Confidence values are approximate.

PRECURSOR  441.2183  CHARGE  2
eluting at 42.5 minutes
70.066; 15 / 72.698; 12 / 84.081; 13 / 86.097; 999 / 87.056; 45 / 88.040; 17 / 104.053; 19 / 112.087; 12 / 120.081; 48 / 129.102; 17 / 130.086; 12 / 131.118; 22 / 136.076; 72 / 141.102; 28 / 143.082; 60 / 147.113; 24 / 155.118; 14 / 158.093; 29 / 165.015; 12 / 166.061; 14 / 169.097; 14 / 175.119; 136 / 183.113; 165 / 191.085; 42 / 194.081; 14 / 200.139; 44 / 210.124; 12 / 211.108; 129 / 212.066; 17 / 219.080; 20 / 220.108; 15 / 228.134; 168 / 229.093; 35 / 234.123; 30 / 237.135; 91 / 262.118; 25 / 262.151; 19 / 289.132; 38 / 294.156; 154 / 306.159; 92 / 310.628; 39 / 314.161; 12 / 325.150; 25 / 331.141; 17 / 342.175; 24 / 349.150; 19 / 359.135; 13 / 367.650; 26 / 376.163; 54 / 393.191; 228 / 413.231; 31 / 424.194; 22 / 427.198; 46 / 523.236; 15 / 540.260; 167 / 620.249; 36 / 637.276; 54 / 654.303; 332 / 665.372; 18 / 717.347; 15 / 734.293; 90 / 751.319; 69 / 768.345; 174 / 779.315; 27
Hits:
- LNNFSMR - almost certain, 99%
PTMs: none; Calculated mass: 880.4225 Da; Precursor mass error: -0.5 ppm; Share of listed intensity explained: 71%; Species: Segatella baroniae; Measured neutral mass: 880.422 Da; Order taken from the database: none
Fragment annotation: 86.097 (L/I immonium), 87.056 (N immonium), 104.053 (M immonium), 112.087 (R-NH3 immonium), 120.081 (F immonium), 158.093 (y_1-NH3), 175.119 (y_1), 191.085 (internal SM-CO), 200.139 (a_2), 210.124 (b_2-H2O), 211.108 (b_2-NH3), 219.080 (internal SM), 228.134 (b_2), 229.093 (internal NN), 262.118 (y_4-NH3²⁺), 289.132 (y_2-NH3), 306.159 (y_2), 325.150 (b_3-NH3), 331.141 (internal NFS-H2O), 342.175 (b_3), 349.150 (internal NFS), 376.163 (y_3-NH3), 393.191 (y_3), 523.236 (y_4-NH3), 540.260 (y_4), 637.276 (y_5-NH3), 654.303 (y_5), 751.319 (y_6-NH3), 768.345 (y_6)

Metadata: organism=Segatella baroniae B14. The sample: strain: B14; material: cells; medium: M2-B. The protease here was trypsin. The measurements used Q Exactive HF as the mass spectrometer and HCD for fragmentation.